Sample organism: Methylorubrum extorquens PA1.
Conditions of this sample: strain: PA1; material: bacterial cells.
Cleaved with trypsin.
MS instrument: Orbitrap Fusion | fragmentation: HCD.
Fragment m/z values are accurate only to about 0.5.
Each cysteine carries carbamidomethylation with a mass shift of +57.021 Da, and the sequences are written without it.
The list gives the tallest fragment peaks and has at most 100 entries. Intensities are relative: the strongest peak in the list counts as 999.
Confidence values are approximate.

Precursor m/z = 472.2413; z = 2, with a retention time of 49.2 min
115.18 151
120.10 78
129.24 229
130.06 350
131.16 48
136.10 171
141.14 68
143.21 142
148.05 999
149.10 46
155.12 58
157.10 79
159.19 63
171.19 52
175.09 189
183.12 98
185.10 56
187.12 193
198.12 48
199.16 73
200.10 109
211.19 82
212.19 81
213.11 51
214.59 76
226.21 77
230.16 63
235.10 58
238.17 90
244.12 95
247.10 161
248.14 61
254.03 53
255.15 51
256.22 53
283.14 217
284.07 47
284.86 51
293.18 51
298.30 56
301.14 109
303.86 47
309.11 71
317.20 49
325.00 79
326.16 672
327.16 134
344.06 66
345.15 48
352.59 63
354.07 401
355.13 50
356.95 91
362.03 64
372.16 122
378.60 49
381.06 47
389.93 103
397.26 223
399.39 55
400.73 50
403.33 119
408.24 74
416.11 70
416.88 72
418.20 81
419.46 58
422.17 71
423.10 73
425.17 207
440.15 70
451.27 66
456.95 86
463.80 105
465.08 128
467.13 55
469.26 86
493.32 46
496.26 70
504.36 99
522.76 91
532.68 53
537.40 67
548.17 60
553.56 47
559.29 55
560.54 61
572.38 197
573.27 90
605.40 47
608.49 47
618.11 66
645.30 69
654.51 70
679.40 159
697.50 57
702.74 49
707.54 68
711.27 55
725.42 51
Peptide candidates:
1) AAGTAPLDVE [99%]
Modified residues: none
Formula: C40H66N10O16
Monoisotopic mass: 942.4658 Da
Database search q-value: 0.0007
Protein: Exodeoxyribonuclease 7 small subunit (xseB, B7KQR0)
Protein positions: 79-88
Organism: Methylorubrum extorquens
Precursor neutral mass: 942.468 Da
Order not fixed by the main ion series: L7-D8
Fragment ions:
148.05 → y1
247.10 → y2
572.38 → y5
143.21 → b2
200.10 → b3
301.14 → b4
372.16 → b5
469.26 → b6
130.06 → y1-H2O
283.14 → b4-H2O
354.07 → b5-H2O
451.27 → b6-H2O
679.40 → b8-H2O
355.13 → b5-H2O iso1
573.27 → y5 iso1